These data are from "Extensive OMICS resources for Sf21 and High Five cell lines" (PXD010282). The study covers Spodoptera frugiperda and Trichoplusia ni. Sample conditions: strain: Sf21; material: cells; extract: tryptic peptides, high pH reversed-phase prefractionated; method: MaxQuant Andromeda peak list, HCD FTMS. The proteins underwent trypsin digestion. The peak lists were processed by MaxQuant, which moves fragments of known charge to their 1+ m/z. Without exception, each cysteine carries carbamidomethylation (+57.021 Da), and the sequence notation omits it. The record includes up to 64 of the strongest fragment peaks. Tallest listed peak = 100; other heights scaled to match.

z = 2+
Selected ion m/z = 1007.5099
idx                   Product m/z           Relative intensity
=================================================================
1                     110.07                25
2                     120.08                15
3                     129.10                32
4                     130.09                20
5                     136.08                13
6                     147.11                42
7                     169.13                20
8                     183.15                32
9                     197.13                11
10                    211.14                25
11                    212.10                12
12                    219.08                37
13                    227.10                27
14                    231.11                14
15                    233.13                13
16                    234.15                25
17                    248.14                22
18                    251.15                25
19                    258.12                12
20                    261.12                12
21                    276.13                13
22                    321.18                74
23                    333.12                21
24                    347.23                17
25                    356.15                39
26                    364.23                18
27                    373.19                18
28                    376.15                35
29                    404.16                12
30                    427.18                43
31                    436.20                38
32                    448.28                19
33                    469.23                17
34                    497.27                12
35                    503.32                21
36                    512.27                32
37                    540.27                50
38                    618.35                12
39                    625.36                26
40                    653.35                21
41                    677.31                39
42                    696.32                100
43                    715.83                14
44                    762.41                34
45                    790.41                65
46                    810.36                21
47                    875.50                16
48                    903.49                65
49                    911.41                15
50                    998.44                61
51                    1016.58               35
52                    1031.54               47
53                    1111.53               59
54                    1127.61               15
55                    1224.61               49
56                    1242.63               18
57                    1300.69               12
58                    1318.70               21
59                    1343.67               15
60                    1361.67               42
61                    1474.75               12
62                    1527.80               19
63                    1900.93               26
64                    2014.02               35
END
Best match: LPEEALHLISTNPYDSSK - 99%
PTMs: none; Error: -0.1 ppm; Bond coverage: 15 of 17; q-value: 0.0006; Precursor neutral mass: 2013.005 Da; Residues whose order the peaks leave open: P13-Y14
Assignments: {"110.07": "H immonium", "129.10": "y1-H2O", "130.09": "y1-NH3", "136.08": "Y immonium", "147.11": "y1", "183.15": "a2", "211.14": "b2", "212.10": "NP internal", "227.10": "PE internal", "233.13": "PY-CO internal", "234.15": "y2", "251.15": "LH internal", "261.12": "PY internal", "321.18": "y3", "356.15": "PEE internal", "364.23": "LHL internal", "376.15": "PYD internal", "427.18": "PEEA internal", "436.20": "y4", "469.23": "b4", "512.27": "a5", "540.27": "b5", "625.36": "a6", "653.35": "b6", "696.32": "y6", "762.41": "a7", "790.41": "b7", "810.36": "y7", "875.50": "a8", "903.49": "b8", "911.41": "y8", "998.44": "y9", "1016.58": "b9", "1111.53": "y10", "1224.61": "y11", "1300.69": "b12-H2O", "1318.70": "b12", "1343.67": "y12-H2O", "1361.67": "y12", "1474.75": "y13", "1900.93": "y17", "2014.02": "parent"}